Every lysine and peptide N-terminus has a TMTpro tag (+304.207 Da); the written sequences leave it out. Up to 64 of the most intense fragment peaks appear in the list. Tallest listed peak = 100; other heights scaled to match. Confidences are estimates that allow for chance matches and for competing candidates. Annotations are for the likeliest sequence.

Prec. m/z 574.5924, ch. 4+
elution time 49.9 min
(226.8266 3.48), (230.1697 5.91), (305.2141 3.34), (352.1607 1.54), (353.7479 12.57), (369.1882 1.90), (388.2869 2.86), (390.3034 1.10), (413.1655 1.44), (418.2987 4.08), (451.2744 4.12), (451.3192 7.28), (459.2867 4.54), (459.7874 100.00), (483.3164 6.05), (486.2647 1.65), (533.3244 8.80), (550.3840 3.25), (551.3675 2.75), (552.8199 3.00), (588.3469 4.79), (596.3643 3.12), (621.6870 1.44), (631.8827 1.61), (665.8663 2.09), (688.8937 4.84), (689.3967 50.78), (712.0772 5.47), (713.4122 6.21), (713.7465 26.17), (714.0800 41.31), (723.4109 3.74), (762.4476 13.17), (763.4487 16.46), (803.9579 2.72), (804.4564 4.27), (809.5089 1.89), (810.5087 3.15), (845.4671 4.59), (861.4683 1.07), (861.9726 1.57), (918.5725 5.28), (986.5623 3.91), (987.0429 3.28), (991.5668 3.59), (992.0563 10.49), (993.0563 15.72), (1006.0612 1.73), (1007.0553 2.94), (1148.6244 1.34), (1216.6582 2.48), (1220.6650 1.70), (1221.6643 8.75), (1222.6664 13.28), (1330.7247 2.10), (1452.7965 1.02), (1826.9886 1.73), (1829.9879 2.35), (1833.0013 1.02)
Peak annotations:
m/z 451.3192: y(1) +K
m/z 550.3840: y(2) +V
m/z 353.7479: y(3)++ +R
m/z 918.5725: y(5) +PD
m/z 459.7874: y(5)++
m/z 552.8199: y(7)++ +AD
m/z 1330.7247: y(9) +PE
m/z 665.8663: y(9)++
m/z 588.3469: y(10)+++ +K
m/z 418.2987: b(1) +I
m/z 533.3244: b(2) +D
m/z 483.3164: b(3)++ +K
m/z 596.3643: b(5)++ +PE
m/z 631.8827: b(6)++ +A
m/z 689.3967: b(7)++ +D
m/z 451.2744: y(5)-NH3++
m/z 1216.6582: y(8)-NH3
m/z 390.3034: a(1)
m/z 369.1882: int. PDR
m/z 413.1655: int. PEAD
m/z 305.2141: tag ion
Proposed peptide: IDKPEADPDRVK - secure, 99%
Mods: only the fixed ones | Chemical formula: C83[13C]21H174N20[15N]6O30 | Theoretical neutral mass: 2294.3416 Da | Error: -0.5 ppm | Neutral mass: 2294.340 Da | Residues whose order the peaks leave open: P4-E5, P8-D9

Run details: The proteins were cleaved with trypsin. Instrument: Orbitrap Fusion Lumos.